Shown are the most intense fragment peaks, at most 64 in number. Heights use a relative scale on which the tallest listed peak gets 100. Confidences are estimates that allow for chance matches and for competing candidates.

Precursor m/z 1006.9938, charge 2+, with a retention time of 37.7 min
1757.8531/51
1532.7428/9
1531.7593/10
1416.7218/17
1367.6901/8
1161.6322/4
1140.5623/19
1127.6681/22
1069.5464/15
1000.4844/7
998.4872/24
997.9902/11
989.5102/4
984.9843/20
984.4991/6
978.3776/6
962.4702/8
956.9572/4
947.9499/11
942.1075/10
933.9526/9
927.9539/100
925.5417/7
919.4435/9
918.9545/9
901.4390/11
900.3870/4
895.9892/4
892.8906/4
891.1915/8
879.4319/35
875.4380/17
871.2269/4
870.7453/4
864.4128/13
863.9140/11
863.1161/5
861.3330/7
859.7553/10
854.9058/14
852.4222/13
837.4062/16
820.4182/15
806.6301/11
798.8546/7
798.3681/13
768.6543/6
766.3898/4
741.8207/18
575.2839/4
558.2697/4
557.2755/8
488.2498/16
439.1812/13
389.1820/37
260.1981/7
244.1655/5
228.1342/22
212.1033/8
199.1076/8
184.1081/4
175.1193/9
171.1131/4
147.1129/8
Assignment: (cam)-TPPEDC(cam)EGPFRPAEILK (35%)
Assigned peaks:
1757.8531/51 y15
1532.7428/9 ?
1531.7593/10 y13
1416.7218/17 y12
1367.6901/8 ?
1161.6322/4 ?
1140.5623/19 ?
1127.6681/22 y10
1069.5464/15 ?
1000.4844/7 ?
998.4872/24 precursor-NH3²⁺
997.9902/11 precursor-H2O²⁺
989.5102/4 ?
984.9843/20 ?
984.4991/6 ?
978.3776/6 ?
962.4702/8 ?
956.9572/4 ?
947.9499/11 ?
942.1075/10 ?
933.9526/9 b16²⁺
927.9539/100 y16²⁺
925.5417/7 ?
919.4435/9 y16-NH3²⁺
918.9545/9 y16-H2O²⁺
901.4390/11 ?
900.3870/4 ?
895.9892/4 ?
892.8906/4 ?
891.1915/8 ?
879.4319/35 y15²⁺
875.4380/17 ?
871.2269/4 ?
870.7453/4 ?
864.4128/13 ?
863.9140/11 ?
863.1161/5 ?
861.3330/7 ?
859.7553/10 ?
854.9058/14 ?
852.4222/13 ?
837.4062/16 ?
820.4182/15 ?
806.6301/11 ?
798.8546/7 ?
798.3681/13 ?
768.6543/6 ?
766.3898/4 y13²⁺
741.8207/18 ?
575.2839/4 ?
558.2697/4 ?
557.2755/8 ?
488.2498/16 ?
439.1812/13 int PPED
389.1820/37 ?
260.1981/7 y2
244.1655/5 ?
228.1342/22 a2
212.1033/8 ?
199.1076/8 ?
184.1081/4 ?
175.1193/9 ?
171.1131/4 ?
147.1129/8 y1

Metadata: organism=Homo sapiens. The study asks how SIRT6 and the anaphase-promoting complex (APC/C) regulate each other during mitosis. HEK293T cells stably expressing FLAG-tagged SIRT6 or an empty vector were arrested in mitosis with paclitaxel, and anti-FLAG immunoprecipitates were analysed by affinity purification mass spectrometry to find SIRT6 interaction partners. The sample: strain: HEK293T; material: cells; treatment: paclitaxel (mitotic arrest); time: mitosis; medium: DMEM with 10% fetal bovine serum; extract: anti-FLAG immunoprecipitation, in-gel digest. enzyme=trypsin. Which instrument and fragmentation? Q Exactive HF and HCD.